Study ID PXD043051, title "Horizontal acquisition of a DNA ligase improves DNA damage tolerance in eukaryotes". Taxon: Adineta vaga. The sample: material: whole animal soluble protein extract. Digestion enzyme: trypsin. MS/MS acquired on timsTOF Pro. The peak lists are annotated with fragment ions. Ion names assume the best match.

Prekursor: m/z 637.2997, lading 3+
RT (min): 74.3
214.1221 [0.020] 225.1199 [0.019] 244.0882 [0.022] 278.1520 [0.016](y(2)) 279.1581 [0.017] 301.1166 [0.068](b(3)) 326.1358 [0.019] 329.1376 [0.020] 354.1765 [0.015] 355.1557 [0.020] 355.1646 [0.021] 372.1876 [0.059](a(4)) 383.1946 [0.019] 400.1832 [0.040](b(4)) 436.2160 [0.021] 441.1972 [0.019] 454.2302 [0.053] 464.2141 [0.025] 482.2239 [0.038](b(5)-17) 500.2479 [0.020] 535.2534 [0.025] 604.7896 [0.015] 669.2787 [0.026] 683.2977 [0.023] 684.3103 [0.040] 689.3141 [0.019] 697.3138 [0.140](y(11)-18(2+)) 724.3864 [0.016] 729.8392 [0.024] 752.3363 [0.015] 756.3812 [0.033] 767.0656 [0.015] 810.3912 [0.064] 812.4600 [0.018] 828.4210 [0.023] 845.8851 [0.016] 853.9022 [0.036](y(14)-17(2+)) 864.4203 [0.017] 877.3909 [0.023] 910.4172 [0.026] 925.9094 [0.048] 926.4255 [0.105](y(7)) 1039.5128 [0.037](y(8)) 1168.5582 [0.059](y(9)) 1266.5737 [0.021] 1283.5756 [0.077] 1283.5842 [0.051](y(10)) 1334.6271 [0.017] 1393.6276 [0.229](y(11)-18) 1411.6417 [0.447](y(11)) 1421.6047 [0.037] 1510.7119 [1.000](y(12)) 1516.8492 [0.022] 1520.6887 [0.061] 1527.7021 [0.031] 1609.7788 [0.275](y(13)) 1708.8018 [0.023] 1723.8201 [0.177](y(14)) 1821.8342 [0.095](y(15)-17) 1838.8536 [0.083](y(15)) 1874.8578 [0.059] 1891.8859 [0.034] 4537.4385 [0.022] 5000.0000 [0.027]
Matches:
1) ADNVVQDEIDKFEEMK: 0.99
Monoisotopic mass: 1908.8775 Da
Precursor mass error: -0.1 ppm
Bonds covered: 10 of 15
Observed mass: 1908.877 Da
Order not shown by the fragments: D10-E14, M15-K16